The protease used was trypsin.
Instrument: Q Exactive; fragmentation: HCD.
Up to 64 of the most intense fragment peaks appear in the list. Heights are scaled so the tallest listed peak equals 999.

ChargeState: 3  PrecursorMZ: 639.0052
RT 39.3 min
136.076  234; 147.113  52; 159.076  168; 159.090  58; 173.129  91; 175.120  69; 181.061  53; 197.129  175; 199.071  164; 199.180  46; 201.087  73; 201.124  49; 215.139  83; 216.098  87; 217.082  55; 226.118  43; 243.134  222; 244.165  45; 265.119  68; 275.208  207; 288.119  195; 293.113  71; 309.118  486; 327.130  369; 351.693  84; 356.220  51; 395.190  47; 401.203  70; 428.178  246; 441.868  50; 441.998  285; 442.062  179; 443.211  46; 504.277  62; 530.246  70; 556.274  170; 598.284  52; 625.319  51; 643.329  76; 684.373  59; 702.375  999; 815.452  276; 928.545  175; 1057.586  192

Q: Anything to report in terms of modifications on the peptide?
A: None.

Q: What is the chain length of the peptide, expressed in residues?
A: Number of residues: 17.

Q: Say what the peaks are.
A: 147.113 is y1, 275.208 is y2, 504.277 is y4, 702.375 is y6, 351.693 is y6++, 928.545 is y8, 1057.586 is y9, 217.082 is b2, 684.373 is y6-H2O, 199.071 is b2-H2O, 327.130 is b3-H2O, 598.284 is b6-H2O, 159.076 is int SA, 173.129 is int IS-CO, 201.087 is int AE, 201.124 is int IS, 215.139 is int EI-CO, 216.098 is int SQ, 243.134 is int EI, 288.119 is int SAE, 356.220 is int IEL, 401.203 is int ISAE, 428.178 is int PTND, 443.211 is int AEIE, 556.274 is int PTNDK

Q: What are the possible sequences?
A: ESQISAEIELLPTNDKK
Confidence in the match: 99%
Other possibilities: none in contention